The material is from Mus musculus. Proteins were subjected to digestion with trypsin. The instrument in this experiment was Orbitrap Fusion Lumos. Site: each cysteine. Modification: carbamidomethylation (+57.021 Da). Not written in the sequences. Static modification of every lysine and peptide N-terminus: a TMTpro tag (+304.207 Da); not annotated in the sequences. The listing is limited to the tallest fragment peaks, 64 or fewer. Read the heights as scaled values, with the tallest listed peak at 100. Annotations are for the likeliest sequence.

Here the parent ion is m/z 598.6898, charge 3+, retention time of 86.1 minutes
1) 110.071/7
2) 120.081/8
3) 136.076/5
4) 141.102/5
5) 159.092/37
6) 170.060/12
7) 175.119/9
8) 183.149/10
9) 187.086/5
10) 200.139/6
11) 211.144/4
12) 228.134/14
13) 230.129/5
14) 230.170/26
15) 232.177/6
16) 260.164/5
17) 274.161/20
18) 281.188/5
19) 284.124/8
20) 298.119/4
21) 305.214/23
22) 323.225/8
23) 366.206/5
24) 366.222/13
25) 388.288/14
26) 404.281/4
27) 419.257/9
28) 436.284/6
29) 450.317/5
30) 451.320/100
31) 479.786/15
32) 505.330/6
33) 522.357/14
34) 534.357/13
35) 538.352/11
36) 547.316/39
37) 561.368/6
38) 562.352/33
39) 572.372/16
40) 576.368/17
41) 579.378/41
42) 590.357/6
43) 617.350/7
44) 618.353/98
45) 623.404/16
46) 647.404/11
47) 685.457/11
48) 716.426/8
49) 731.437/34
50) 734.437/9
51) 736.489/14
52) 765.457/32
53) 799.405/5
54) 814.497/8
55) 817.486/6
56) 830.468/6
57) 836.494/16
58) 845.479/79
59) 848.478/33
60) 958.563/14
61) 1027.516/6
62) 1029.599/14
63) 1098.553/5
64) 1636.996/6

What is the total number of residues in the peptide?
It has 10 residues.

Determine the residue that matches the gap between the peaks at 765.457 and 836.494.
Gap of 71.037 observed, consistent with residue mass 71.037 for alanine (A).

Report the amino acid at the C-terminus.
That is lysine (K).

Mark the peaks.
| m/z | ion |
|---|---|
| 159.092 | immonium W |
| 200.139 | internal-LN-CO |
| 228.134 | internal-LN |
| 305.214 | cleaved tag |
| 419.257 | b1 |
| 451.320 | y1 |
| 547.316 | b2 |
| 561.368 | y2-H2O |
| 562.352 | y2-NH3 |
| 579.378 | y2 |
| 590.357 | a3 |
| 618.353 | b3 |
| 731.437 | b4 |
| 765.457 | y3 |
| 817.486 | a5 |
| 836.494 | y4 |
| 845.479 | b5 |
| 958.563 | b6 |
| 1029.599 | b7 |

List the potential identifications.
  NQALNIAWQK | 0.99

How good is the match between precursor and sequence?
m/z (calc) = 598.6888; error = +1.7 ppm.